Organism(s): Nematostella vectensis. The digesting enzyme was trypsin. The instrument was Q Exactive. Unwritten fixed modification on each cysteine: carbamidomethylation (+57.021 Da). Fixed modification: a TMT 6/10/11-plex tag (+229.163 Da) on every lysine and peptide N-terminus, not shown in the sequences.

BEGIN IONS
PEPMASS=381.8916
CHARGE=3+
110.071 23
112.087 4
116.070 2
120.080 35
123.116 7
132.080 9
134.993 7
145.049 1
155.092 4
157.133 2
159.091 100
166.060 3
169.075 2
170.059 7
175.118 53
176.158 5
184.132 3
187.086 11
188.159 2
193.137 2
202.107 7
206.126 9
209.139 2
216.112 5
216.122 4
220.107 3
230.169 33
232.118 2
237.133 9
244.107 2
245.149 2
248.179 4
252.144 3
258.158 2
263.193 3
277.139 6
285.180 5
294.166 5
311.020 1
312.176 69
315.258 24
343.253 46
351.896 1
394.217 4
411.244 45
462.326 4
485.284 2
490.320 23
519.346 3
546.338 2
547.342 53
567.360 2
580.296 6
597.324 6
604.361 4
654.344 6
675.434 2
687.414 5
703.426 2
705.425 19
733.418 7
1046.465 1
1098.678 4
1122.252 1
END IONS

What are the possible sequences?
IFGWVHR (very high, 99%)

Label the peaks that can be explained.
* 110.071 = Imm-H
* 112.087 = Imm-R-17
* 120.080 = Imm-F
* 159.091 = Imm-W
* 175.118 = y1
* 206.126 = y3^2
* 209.139 = internal VH-28
* 216.112 = internal GW-28
* 230.169 = whole tag
* 237.133 = internal VH
* 244.107 = internal GW
* 294.166 = y2-18
* 312.176 = y2
* 315.258 = a1
* 343.253 = b1
* 394.217 = y3-17
* 411.244 = y3
* 462.326 = a2
* 490.320 = b2
* 519.346 = a3
* 547.342 = b3
* 580.296 = y4-17
* 597.324 = y4
* 654.344 = y5
* 705.425 = a4
* 733.418 = b4

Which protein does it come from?
Asparagine--tRNA ligase, cytoplasmic (NEMVEDRAFT_v1g184858, A7S2H8), residues 148 to 154.